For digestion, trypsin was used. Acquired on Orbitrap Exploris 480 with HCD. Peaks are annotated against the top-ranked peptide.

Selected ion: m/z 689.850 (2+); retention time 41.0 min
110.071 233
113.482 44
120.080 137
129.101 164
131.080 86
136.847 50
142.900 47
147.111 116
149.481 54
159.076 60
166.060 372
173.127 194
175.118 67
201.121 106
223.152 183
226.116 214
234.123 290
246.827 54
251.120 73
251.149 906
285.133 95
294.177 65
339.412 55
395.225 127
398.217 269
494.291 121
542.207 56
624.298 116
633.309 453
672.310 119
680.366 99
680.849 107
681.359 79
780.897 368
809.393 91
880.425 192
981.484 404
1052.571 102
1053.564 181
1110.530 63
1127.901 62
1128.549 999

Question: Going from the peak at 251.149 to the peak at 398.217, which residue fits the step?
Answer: A difference of 147.068 is observed; it matches phenylalanine (F), residue mass 147.068.

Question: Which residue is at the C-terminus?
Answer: K, lysine.

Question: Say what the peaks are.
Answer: y10 1128.55 | b2 251.15 | y11++ 633.31 | y9 981.48 | b3 398.22 | immonium H 110.07 | int. VT-CO 173.13 | y8 880.43 | a2 223.15 | y1-H2O 129.10 | immonium F 120.08 | y3 395.23 | y4 494.29 | y1 147.11 | y11-H2O++ 624.30 | parent-H2O++ 680.85 | int. VT 201.12 | y6 680.37 | int. HF 285.13 | y7 809.39 | y2 294.18 | y10-H2O 1110.53

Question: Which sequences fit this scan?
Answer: IHFTAEGEVTFK
Est. probability: 99%
Also possible: none

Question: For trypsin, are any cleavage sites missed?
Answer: No missed sites.

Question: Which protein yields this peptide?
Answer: Putative endoplasmin-like protein (HSP90B2P, Q58FF3), residues 30 to 41; it is shared, with other genes numbering 1.

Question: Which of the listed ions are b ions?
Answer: b2 and b3.

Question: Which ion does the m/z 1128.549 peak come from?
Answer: m/z 1128.549 is assigned as y10, that is, the last 10 residues (FTAEGEVTFK), charge 1+.